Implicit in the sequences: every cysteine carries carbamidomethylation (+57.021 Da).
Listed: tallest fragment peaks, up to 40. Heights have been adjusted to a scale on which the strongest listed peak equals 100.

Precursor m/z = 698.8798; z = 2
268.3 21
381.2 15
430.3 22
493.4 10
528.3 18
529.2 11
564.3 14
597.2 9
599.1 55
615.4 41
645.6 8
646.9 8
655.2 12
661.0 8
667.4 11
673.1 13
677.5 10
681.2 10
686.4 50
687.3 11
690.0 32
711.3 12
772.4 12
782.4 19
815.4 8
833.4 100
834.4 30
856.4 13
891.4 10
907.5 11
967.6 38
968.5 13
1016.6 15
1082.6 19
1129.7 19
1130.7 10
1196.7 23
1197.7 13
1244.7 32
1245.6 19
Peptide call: SLNDK[Label:13C(6)]FASFIDK[Label:13C(6)]
Confidence in the match: 99%
Molecular formula: C51[13C]12H97N15O20 | Monoisotopic mass: 1395.7437 Da | Error: +1.0 ppm | Intensity explained: 81% | Bonds covered: 10 of 11 | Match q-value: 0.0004 | Precursor neutral mass: 1395.745 Da | Residues whose order the peaks leave open: S1-L2
Fragment matches: 268.3 y2 | 381.2 y3 | 430.3 b4 | 528.3 y4 | 564.3 b5 | 599.1 y10 2+ | 615.4 y5 | 686.4 y6 | 687.3 y6 isotope | 690.0 precursor-H2O 2+ | 711.3 b6 | 782.4 b7 | 815.4 y7-H2O | 833.4 y7 | 834.4 y7 isotope | 967.6 y8 | 968.5 y8 isotope | 1016.6 b9 | 1082.6 y9 | 1129.7 b10 | 1130.7 b10 isotope | 1196.7 y10 | 1197.7 y10 isotope | 1244.7 b11 | 1245.6 b11 isotope

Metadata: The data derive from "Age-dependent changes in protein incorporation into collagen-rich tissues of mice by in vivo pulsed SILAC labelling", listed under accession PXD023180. The sample originates from Mus musculus. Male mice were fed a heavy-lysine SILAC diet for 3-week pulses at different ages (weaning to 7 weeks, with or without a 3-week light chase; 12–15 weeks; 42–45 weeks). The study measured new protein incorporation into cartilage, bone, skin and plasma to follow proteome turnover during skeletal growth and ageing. Enzymatic digestion was performed using trypsin. The data were collected using CID fragmentation. Fragments were measured at unit resolution, so match them within 0.5 m/z.